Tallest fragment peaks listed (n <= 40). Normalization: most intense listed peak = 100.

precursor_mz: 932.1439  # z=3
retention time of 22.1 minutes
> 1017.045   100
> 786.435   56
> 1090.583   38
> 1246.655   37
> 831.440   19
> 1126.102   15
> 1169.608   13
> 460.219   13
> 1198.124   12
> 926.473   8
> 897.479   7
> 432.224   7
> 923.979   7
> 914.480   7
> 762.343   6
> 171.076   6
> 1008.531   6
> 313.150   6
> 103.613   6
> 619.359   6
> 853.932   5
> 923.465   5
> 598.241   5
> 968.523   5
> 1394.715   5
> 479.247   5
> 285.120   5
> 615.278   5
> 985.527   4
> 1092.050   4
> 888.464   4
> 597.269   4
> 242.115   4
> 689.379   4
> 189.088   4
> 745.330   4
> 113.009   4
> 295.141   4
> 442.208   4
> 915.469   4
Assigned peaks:
- 479.25: y5
- 689.38: y7 +PL
- 786.44: y8 +P
- 914.48: y9 +Q
- 985.53: y10 +A
- 897.48: y19++
- 968.52: y21++ +AA
- 1017.05: y22++ +P
- 1090.58: y23++ +F
- 1126.10: y24++ +A
- 1169.61: y25++ +S
- 1198.12: y26++ +G
- 1246.66: y27++ +P
- 831.44: y27+++
- 189.09: b2 +ST
- 615.28: b7
- 762.34: b8 +F
- 888.46: y19-H2O++
- 923.98: y20-H2O++
- 1008.53: y22-NH3++
- 171.08: b2-H2O
- 285.12: b3-H2O
- 597.27: b7-H2O
- 598.24: b7-NH3
- 745.33: b8-NH3
- 926.47: precursor-NH3+++
- 242.12: int. PGS
- 295.14: int. TNP-H2O
- 313.15: int. TNP
- 460.22: int. PGSAF
Candidate: STNPGSAFPAAARPAPASSAAQPPLSSSAK
Confidence: fairly high, 90%
Not ruled out: none close
Formula: C120H192N36O41
Theoretical neutral mass: 2793.4046 Da
Matched intensity: 89%
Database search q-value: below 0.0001
Taxon: Akkermansia muciniphila
Measured neutral mass: 2793.410 Da
Order not shown by the fragments: S1-T2, A12-A20, P24-L25, S26-K30

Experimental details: Sample source (organism): Akkermansia muciniphila ATCC BAA-835. The study examines how the gut bacterium Akkermansia muciniphila MucT adapts at the proteome level to dietary proanthocyanidins, with attention to iron acquisition and xenosiderophore uptake. Cultures were grown in basal medium with cranberry PACs, grape skin PACs, urolithin A or a vehicle control, in triplicate, and harvested after 12 and 21 hours. The sample: strain: MucT (ATCC BAA-835); material: cells; medium: basal medium; treatment: vehicle control; time: 21 h. Proteins were proteolysed with trypsin. Acquisition details: instrument Orbitrap Exploris 480, fragmentation HCD.